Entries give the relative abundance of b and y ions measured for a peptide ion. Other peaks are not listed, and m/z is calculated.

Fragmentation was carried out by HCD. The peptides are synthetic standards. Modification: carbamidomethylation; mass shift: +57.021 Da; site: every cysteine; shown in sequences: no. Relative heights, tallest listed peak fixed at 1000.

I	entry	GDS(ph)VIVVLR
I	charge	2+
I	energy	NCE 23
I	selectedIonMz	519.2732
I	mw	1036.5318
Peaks
173.056 50 = b2
175.119 90 = y1
288.203 230 = y2
300.216 60 = y5 2+
340.054 100 = b3
387.271 380 = y3
433.249 30 = y7 2+
439.122 50 = b4
486.340 880 = y4
490.762 20 = y8 2+
552.207 130 = b5
599.424 1000 = y5
651.275 50 = b6
698.492 100 = y6
750.343 40 = b7
865.491 50 = y7

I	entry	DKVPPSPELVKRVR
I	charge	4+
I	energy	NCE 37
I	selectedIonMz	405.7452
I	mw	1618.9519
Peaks
144.101 20 = y3 3+
175.119 450 = y1
244.129 200 = b2
269.155 20 = b5 2+
274.187 80 = y2
279.695 20 = y4 2+
329.230 80 = y5 2+
332.882 120 = y8 3+
343.198 540 = b3
385.772 430 = y6 2+
430.288 40 = y3
440.250 560 = b4
450.293 460 = y7 2+
498.819 1000 = y8 2+
537.303 20 = b5
542.335 220 = y9 2+
558.383 60 = y4
590.862 130 = y10 2+
624.335 10 = b6
657.452 60 = y5
770.536 50 = y6
899.578 30 = y7

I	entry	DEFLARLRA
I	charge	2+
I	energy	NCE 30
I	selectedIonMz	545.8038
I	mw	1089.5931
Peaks
245.077 250 = b2
293.693 20 = y5 2+
350.235 30 = y6 2+
359.240 40 = y3
392.145 150 = b3
423.769 400 = y7 2+
488.290 1000 = y8 2+
501.280 160 = b8 2+
505.229 20 = b4
586.378 20 = y5
732.367 20 = b6
845.452 20 = b7